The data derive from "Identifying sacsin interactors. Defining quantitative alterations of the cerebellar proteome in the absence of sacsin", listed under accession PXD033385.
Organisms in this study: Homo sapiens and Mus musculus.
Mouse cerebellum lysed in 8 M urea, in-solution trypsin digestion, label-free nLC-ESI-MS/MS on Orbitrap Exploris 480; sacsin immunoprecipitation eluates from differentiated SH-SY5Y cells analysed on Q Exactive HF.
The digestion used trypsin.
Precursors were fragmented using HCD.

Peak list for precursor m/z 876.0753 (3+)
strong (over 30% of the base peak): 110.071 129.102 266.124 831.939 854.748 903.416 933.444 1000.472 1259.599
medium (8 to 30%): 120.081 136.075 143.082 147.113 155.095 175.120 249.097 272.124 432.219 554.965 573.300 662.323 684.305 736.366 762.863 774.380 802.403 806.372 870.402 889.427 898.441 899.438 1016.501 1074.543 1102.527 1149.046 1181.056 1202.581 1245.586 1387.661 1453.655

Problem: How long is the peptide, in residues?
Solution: 23 amino acid residues.

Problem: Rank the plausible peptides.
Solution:
1. HQAFM(ox)AELASHQGWLENIDAEGR	secure

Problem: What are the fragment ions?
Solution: 110.071 Imm-H | 120.081 Imm-F | 175.120 y1 | 249.097 b2-NH3 | 266.124 b2 | 432.219 y4 | 684.305 b12++ | 762.863 y13++ | 774.380 y7 | 806.372 y14++ | 854.748 precursor-CH4SO+++ | 870.402 precursor-NH3+++ | 889.427 y16-H2O++ | 898.441 y16++ | 903.416 y8 | 1016.501 y9 | 1149.046 y21-CH4SO++ | 1181.056 y21++ | 1202.581 y10 | 1259.599 y11 | 1387.661 y12

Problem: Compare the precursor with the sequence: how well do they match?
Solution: Theory gives m/z 876.0750; the error is then +0.4 ppm.